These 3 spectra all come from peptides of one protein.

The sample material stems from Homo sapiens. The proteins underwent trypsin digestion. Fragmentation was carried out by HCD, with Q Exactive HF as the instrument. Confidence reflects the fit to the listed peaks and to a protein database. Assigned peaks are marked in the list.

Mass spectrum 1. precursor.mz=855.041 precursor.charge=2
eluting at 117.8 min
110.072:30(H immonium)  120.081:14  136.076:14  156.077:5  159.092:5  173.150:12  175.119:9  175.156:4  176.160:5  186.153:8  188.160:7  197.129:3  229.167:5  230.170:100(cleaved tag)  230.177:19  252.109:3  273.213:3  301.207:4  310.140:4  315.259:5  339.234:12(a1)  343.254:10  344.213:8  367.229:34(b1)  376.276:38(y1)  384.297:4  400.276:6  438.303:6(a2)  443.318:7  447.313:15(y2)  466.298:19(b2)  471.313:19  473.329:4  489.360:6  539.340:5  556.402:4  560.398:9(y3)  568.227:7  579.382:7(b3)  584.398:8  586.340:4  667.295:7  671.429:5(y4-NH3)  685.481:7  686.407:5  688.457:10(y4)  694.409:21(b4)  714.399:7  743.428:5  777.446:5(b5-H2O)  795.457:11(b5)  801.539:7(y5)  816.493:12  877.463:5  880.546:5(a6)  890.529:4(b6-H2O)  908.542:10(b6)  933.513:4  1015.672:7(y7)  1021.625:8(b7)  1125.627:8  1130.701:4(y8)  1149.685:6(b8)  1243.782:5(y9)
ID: [+229.1629]-HVLDTLIQLAK[+229.1629]
Confidence in the match: 0.99
Probable second peptide in the scan: [+229.1629]-LGALPPDIGTLGSLR [z=2] - y1 175.119, b2 400.276, b3 471.313, b4 584.398, y8 816.493, y11 1125.627

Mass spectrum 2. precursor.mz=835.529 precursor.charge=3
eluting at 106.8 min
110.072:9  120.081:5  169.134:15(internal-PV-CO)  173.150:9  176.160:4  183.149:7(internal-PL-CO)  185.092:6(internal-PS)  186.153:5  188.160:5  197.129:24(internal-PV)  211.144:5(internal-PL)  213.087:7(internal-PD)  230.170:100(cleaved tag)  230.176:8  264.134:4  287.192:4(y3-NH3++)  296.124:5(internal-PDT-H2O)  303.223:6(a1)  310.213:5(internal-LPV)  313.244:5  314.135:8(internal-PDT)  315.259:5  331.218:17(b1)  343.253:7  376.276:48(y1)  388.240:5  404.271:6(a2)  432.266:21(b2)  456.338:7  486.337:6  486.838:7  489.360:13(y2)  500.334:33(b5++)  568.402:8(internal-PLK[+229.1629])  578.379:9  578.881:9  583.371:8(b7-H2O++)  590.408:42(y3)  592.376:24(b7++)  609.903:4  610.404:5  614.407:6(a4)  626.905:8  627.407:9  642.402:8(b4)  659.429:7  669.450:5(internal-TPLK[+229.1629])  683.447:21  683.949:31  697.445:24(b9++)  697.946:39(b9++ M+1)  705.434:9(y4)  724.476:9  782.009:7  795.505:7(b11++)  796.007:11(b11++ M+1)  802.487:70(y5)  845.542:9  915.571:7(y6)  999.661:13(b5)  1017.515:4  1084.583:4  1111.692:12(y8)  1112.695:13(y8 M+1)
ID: [+229.1629]-TTPLK[+229.1629]PSPLPVIPDTIK[+229.1629]
Confidence in the match: 0.99

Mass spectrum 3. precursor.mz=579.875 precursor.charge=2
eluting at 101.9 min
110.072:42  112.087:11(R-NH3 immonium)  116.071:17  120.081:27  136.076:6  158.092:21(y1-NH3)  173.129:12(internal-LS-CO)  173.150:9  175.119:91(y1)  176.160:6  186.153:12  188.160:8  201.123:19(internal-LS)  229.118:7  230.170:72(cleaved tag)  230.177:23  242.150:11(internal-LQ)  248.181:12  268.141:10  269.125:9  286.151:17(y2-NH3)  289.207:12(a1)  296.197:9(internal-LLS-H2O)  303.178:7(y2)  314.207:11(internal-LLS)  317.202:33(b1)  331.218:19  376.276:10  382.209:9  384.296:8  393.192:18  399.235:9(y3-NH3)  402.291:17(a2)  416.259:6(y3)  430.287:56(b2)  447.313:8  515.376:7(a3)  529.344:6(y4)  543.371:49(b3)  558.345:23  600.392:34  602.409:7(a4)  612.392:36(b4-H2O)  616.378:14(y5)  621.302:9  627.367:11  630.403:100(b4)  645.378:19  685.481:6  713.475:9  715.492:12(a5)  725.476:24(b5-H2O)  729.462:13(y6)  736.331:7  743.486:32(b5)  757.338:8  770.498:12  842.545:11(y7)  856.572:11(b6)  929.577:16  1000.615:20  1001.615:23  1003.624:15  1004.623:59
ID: [+229.1629]-SLLSILQR
Confidence in the match: 0.99

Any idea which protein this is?
E3 ubiquitin-protein ligase HUWE1 (HUWE1, Q7Z6Z7).